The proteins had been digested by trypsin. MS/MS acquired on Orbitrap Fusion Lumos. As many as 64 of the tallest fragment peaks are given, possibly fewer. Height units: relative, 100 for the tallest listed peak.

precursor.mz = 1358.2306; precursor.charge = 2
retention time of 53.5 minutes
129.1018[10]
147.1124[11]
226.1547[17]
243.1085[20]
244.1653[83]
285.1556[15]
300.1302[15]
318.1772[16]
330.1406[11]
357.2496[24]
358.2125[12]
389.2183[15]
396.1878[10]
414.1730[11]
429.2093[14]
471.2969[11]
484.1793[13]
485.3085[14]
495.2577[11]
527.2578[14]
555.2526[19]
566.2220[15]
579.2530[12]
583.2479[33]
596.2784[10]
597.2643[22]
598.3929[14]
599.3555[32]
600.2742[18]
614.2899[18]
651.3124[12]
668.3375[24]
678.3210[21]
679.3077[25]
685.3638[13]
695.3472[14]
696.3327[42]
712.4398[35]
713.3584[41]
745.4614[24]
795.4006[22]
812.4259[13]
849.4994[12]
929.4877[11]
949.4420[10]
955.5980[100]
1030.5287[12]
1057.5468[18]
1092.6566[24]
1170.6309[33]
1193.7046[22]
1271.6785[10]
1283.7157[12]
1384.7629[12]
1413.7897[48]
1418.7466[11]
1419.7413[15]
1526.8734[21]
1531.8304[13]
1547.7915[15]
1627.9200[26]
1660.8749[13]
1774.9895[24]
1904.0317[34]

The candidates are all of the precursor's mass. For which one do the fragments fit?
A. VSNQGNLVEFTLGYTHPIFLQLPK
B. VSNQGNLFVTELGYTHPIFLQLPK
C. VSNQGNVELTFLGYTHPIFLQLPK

A = VSNQGNLVEFTLGYTHPIFLQLPK. Matched b and y ions by option: 18 for A, 14 for B and 14 for C.

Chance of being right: 99%
Annotation:
- 955.60: y8
- 244.17: y2
- 1413.79: y12
- 696.33: b7-NH3
- 713.36: b7
- 712.44: int PIFLQL
- 1904.03: y16
- 583.25: b6-NH3
- 599.36: int PIFLQ
- 1627.92: y14
- 357.25: y3
- 1092.66: y9
- 745.46: y6
- 1774.99: y15
- 1193.70: y10
- 795.40: b8-NH3
- 1526.87: y13
- 243.11: int NQ
- 600.27: b6
- 226.15: y2-H2O
- 285.16: int GNL
- 300.13: int NQG
- 389.22: int FLQ
- 429.21: b4
- 695.35: b7-H2O
- 598.39: y5
- 485.31: y4
- 812.43: b8
- 685.36: a7
- 358.21: int PIF
- 147.11: y1
- 471.30: int PIFL
- 330.14: int SNQ
- 414.17: int NQGN
- 129.10: y1-H2O